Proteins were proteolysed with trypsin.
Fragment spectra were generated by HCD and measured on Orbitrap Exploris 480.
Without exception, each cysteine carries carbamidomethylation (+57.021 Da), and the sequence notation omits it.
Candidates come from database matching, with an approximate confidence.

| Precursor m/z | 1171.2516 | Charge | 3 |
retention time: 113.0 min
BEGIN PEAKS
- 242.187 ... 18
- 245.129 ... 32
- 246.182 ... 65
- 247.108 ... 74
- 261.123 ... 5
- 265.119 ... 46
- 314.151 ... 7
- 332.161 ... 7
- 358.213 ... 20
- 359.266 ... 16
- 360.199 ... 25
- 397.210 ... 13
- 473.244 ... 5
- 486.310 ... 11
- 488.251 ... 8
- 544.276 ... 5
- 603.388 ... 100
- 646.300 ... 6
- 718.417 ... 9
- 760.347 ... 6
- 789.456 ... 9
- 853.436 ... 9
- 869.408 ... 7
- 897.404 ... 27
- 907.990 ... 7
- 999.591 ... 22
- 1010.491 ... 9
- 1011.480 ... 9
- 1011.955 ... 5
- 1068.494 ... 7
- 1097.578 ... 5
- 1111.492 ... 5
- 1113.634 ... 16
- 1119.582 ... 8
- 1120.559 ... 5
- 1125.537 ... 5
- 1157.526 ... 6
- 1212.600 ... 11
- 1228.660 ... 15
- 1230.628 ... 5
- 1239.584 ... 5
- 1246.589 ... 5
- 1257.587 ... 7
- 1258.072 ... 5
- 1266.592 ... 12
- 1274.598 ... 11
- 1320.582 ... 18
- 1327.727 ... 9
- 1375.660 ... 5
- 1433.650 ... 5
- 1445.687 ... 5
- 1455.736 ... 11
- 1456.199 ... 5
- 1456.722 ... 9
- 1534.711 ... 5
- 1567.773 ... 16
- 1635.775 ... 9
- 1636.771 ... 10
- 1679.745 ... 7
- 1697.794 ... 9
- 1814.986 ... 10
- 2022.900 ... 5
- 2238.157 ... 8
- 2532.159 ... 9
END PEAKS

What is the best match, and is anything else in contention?
YTLPSFWQNHPYYPFDKVDNPIADPFIKV (99%)

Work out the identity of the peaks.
{"y(5)": 603.388, "b(2)-H2O": 247.108, "y(2)": 246.182, "b(2)": 265.119, "int(PF)": 245.129, "y(9)": 999.591, "int(PFI)": 358.213, "int(IK)": 242.187, "y(3)": 359.266, "y(10)": 1113.634, "y(26)^2+": 1567.773, "y(11)": 1228.660, "int(PIAD)": 397.210, "int(PFIK)": 486.310, "b(10)": 1274.598, "y(16)": 1814.986, "b(13)": 1697.794, "y(6)": 718.417, "y(7)": 789.456, "y(12)": 1327.727, "int(PFDK)": 488.251, "y(19)": 2238.157, "y(19)^2+": 1119.582, "int(PSF-H2O)": 314.151, "int(PSF)": 332.161, "y(16)^2+": 907.990, "int(PSFWQ)": 646.300, "int(PSFWQN)": 760.347, "b(5)-H2O": 544.276, "int(PY)": 261.123, "int(DPFI)": 473.244, "b(12)": 1534.711}

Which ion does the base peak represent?
The annotation at m/z 603.388 is y(5), which stands for the last 5 residues (PFIKV), charge 1+.

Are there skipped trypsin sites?
The chain stayed uncut after K17 and K28, which makes 2.